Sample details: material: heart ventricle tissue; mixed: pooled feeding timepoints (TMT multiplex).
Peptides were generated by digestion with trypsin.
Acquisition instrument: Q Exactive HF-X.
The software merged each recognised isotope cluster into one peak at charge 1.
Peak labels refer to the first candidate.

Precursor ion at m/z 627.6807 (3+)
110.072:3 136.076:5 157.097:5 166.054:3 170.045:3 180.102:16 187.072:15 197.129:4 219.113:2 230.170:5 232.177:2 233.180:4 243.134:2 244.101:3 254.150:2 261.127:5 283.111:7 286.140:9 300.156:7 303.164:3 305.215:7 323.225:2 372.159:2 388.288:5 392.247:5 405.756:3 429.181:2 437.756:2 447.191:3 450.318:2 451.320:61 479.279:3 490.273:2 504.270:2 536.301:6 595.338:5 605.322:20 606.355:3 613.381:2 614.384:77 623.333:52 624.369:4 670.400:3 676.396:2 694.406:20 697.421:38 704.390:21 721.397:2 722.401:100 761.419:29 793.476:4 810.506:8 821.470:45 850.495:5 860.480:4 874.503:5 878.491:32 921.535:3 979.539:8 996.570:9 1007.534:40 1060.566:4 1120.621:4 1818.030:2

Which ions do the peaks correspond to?
451.320 is y(1) +K[TMTpro]; 614.384 is y(2) +Y; 761.419 is y(3) +M[Oxidation]; 874.503 is y(4) +L; 437.756 is y(4)²⁺; 1060.566 is y(6) +GE; 392.247 is b(1) +[TMTpro]-S; 479.279 is b(2) +S; 536.301 is b(3) +G; 623.333 is b(4) +S; 722.401 is b(5) +V; 821.470 is b(6) +V; 878.491 is b(7) +G; 1007.534 is b(8) +E; 1120.621 is b(9) +L; 697.421 is y(3)-CH4SO; 810.506 is y(4)-CH4SO; 405.756 is y(4)-CH4SO²⁺; 996.570 is y(6)-CH4SO; 605.322 is b(4)-H2O; 704.390 is b(5)-H2O; 860.480 is b(7)-H2O; 595.338 is a(4); 694.406 is a(5); 793.476 is a(6); 850.495 is a(7); 979.539 is a(8); 157.097 is internal VG; 187.072 is internal GE; 243.134 is internal EL; 261.127 is internal LM[Oxidation]; 286.140 is internal VGE; 300.156 is internal GEL; 447.191 is internal GELM[Oxidation]; 136.076 is imm(Y); 305.215 is tag ion

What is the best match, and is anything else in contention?
[TMTpro]-SSGSVVGELM[Oxidation]YK[TMTpro] (prob. 99%)

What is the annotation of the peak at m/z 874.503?
The ion observed at m/z 874.503 is y(4). It represents the last 4 residues (LMYK), charge 1+.

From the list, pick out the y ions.
y1, y2, y3, y4 and y6.